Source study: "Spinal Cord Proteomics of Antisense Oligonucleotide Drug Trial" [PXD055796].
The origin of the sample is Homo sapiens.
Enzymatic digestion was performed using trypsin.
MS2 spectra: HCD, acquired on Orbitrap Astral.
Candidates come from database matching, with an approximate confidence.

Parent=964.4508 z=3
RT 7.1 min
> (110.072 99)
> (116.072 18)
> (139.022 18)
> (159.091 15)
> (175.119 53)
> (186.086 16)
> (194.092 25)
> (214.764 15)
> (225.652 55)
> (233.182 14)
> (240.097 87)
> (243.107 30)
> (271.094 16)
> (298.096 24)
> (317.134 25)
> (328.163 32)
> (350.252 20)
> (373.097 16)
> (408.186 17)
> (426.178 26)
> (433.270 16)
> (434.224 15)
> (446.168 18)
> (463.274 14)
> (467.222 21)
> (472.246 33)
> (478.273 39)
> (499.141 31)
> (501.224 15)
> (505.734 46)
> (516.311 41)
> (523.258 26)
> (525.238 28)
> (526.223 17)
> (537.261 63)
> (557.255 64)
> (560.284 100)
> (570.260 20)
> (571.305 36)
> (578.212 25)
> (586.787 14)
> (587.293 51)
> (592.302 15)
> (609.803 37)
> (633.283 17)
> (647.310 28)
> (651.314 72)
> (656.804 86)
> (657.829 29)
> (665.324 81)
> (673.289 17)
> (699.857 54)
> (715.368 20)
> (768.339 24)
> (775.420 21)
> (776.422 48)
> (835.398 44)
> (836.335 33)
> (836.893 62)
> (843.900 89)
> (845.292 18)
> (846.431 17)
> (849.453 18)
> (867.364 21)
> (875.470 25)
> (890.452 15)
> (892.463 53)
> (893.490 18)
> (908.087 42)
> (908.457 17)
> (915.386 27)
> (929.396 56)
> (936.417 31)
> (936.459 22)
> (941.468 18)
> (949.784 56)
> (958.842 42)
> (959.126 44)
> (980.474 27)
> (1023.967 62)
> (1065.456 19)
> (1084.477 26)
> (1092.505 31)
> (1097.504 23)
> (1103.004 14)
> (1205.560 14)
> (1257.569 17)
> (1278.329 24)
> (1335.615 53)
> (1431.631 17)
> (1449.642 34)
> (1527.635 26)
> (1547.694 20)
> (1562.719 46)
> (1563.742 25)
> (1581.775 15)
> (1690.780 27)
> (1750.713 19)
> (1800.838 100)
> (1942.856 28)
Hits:
1. [TMTpro]-QQNTC[Carbamidomethyl]HQQLEDLC[Carbamidomethyl]SWVGQAER, 99%
Mass error: -3.6 ppm | Matched intensity: 35% | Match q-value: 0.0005 | Taxon: Homo sapiens | Order not fixed by the main ion series: Q2-T4, E10-D11, C13-S14, W15-V16, G17-E20
Interpreted peaks: 175.119 y1 +R; 560.284 y5; 1092.505 y9; 1205.560 y10 +L; 1449.642 y12 +ED; 1562.719 y13 +L; 1690.780 y14 +Q; 433.270 b1 +[TMTpro]-Q; 776.422 b4 +QNT; 936.459 b5 +C[Carbamidomethyl]; 537.261 b6^2 +H; 665.324 b8^2 +QQ; 843.900 b11^2 +LED; 1023.967 b14^2 +LC[Carbamidomethyl]S; 1431.631 y12-18; 836.893 y14-18^2; 1800.838 y15-18; 656.804 b8-17^2; 835.398 b11-17^2; 1942.856 b13-17; 908.457 a5; 110.072 Imm-H; 159.091 Imm-W